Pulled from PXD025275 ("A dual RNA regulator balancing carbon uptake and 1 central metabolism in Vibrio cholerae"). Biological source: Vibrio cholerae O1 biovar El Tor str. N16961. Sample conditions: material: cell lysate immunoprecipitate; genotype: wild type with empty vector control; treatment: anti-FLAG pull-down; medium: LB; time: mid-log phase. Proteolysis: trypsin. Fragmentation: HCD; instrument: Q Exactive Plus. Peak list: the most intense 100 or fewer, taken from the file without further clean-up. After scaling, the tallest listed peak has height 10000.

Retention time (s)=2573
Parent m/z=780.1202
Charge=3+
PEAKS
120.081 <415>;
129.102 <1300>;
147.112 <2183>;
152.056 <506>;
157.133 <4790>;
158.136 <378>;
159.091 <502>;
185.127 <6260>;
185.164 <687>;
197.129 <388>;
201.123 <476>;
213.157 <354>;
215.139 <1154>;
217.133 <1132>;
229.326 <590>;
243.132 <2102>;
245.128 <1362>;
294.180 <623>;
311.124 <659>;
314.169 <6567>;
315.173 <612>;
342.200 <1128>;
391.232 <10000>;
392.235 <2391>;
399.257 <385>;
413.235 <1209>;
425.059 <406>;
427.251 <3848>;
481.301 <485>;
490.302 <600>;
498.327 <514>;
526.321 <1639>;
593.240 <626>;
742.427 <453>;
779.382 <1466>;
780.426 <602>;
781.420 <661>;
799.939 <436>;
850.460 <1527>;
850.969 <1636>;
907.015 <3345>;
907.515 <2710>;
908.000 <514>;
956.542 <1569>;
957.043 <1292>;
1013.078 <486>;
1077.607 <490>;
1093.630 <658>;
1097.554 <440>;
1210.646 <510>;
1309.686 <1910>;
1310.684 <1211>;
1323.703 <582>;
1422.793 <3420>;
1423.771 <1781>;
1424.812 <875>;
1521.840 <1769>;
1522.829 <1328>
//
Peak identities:
120.081 → Imm-F
129.102 → y(1)-H2O
147.112 → y(1)
157.133 → a(2)
158.136 → a(2)+i
185.127 → b(2)
185.164 → int. LV-CO
197.129 → int. VP
213.157 → int. LV
215.139 → int. IT
217.133 → int. PF-CO
243.132 → int. LE
245.128 → int. PF
294.180 → y(2)
314.169 → b(3)
315.173 → b(3)+i
342.200 → int. ELV
391.232 → y(3)
392.235 → y(3)+i
399.257 → a(4)
427.251 → b(4)
490.302 → y(4)
498.327 → a(5)
526.321 → b(5)
742.427 → y(14)(2+)
799.939 → y(15)(2+)
850.460 → y(16)(2+)
907.015 → y(17)(2+)
907.515 → y(17)(2+)+i
956.542 → y(18)(2+)
957.043 → y(18)(2+)+i
1013.078 → y(19)(2+)
1077.607 → y(20)(2+)
Likeliest peptide: ALELVITDGIDSARPIAIVPFK (99%)
PTMs: none; Elemental formula: C108H180N26O31; Calculated mass: 2337.3308 Da; Mass error: +3.4 ppm; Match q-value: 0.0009; Protein: Tol-Pal system protein TolB (tolB, Q9KR11); Precursor neutral mass: 2337.339 Da; Peptide ends: one end was not made by the enzyme; Residues the ladder does not order: A1-L2, G9-I18